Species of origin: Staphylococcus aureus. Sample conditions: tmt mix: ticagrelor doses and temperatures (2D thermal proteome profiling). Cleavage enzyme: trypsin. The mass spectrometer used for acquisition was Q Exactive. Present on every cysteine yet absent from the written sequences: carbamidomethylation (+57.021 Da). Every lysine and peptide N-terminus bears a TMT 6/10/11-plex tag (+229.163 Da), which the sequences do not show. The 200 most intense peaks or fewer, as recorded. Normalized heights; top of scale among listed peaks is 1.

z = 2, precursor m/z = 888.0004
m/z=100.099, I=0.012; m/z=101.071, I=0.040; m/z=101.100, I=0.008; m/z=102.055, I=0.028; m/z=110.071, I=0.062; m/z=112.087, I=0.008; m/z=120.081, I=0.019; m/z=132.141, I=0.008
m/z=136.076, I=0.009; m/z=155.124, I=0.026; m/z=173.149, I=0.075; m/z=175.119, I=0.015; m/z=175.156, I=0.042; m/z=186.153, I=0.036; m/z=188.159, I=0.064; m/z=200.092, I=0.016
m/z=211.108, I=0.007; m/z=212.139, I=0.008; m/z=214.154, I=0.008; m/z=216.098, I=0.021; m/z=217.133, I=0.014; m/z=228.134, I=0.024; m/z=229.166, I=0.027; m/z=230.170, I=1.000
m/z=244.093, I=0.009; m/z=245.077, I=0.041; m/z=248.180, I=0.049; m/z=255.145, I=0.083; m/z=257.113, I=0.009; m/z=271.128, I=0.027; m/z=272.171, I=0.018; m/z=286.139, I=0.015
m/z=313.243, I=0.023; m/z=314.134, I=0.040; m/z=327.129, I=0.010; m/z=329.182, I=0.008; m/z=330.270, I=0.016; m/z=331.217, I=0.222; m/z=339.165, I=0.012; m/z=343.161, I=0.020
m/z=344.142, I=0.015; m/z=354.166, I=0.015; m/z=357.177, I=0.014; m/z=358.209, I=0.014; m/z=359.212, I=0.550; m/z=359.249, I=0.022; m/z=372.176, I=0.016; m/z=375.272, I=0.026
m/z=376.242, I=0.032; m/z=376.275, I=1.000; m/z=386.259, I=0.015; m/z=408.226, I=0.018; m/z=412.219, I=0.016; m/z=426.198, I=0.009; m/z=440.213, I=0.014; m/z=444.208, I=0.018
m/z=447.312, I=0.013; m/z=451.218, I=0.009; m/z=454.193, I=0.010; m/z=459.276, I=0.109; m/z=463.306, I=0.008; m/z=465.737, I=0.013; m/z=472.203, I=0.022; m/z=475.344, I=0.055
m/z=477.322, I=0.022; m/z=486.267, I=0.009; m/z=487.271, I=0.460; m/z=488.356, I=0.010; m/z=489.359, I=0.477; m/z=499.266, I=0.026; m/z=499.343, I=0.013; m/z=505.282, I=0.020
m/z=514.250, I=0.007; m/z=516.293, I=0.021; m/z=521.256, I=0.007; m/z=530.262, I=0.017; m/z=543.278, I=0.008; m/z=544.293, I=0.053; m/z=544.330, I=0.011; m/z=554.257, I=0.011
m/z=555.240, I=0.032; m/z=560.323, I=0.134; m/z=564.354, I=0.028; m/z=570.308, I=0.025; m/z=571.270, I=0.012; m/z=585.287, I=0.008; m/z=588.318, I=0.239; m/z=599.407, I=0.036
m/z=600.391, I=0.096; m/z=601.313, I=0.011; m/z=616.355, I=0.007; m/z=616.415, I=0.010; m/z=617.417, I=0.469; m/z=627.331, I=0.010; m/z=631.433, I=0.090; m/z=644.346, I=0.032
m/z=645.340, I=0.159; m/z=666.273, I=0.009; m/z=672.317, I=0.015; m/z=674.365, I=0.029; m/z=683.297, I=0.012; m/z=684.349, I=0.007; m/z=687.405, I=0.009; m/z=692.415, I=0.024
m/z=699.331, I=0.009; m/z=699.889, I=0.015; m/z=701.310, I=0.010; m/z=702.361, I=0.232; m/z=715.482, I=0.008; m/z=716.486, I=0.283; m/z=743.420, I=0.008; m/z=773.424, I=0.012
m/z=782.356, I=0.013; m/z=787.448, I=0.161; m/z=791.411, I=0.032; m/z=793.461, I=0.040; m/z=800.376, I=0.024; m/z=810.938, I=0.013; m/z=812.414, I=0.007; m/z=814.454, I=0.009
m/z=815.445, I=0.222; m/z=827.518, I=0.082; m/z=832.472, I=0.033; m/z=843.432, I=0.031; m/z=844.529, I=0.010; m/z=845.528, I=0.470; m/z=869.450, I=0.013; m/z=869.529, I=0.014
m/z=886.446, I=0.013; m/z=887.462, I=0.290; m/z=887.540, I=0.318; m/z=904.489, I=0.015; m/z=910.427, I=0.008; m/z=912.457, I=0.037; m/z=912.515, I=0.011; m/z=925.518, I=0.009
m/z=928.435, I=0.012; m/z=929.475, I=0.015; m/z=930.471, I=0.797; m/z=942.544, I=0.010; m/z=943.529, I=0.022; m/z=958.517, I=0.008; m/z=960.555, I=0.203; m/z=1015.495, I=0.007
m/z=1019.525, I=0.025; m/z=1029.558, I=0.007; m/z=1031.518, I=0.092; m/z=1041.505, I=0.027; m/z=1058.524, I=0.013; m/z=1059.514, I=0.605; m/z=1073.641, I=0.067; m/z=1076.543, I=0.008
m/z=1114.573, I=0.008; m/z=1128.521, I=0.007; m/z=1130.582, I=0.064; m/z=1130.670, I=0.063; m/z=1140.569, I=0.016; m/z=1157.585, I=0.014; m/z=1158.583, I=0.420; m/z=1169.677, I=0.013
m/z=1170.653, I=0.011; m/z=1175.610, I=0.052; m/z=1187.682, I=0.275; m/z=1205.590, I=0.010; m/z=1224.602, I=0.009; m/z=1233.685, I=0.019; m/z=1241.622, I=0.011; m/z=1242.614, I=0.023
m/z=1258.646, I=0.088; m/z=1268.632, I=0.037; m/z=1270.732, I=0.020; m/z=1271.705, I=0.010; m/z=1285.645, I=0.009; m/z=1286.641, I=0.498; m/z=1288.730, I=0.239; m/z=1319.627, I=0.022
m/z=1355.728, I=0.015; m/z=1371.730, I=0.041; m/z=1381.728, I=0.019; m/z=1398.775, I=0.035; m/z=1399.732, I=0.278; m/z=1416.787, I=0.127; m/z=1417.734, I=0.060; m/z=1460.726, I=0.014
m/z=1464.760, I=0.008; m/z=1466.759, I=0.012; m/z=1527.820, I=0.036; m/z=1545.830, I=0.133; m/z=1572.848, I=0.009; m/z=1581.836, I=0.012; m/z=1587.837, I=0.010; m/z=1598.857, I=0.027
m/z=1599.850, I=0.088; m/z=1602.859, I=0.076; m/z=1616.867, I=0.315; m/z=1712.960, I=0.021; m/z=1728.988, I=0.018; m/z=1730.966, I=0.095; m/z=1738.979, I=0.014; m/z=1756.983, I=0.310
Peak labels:
376.275	y1 +K
489.359	y2 +I
617.417	y3 +Q
716.486	y4 +V
845.528	y5 +E
960.555	y6 +D
1073.641	y7 +L
1130.670	y8 +G
1187.682	y9 +G
1288.730	y10 +T
1416.787	y11 +Q
359.212	b1 +E
487.271	b2 +Q
588.318	b3 +T
645.340	b4 +G
702.361	b5 +G
815.445	b6 +L
930.471	b7 +D
1059.514	b8 +E
1158.583	b9 +V
1286.641	b10 +Q
1399.732	b11 +I
359.249	y1-NH3
599.407	y3-H2O
600.391	y3-NH3
827.518	y5-H2O
942.544	y6-H2O
943.529	y6-NH3
1169.677	y9-H2O
1170.653	y9-NH3
1271.705	y10-NH3
1398.775	y11-H2O
699.889	y11-H2O++
570.308	b3-H2O
627.331	b4-H2O
684.349	b5-H2O
912.457	b7-H2O
1041.505	b8-H2O
1140.569	b9-H2O
1268.632	b10-H2O
331.217	a1
459.276	a2
560.323	a3
674.365	a5
787.448	a6
1031.518	a8
1130.582	a9
1258.646	a10
1371.730	a11
216.098	int(TGG)
228.134	int(VQ)
245.077	int(DE)
286.139	int(GLD)
329.182	int(TGGL)
339.165	int(EVQ-H2O)
343.161	int(GGLD)
344.142	int(DEV)
357.177	int(EVQ)
472.203	int(DEVQ)
101.071	Imm-Q
102.055	Imm-E
230.170	intact tag
Proposed sequence: EQTGGLDEVQIK 0.99
Monoisotopic mass: 1773.9878 Da
Precursor mass error: -0.9 ppm
Matched intensity: 72%
Backbone bonds with an ion: 11 of 11
Precursor neutral mass: 1773.986 Da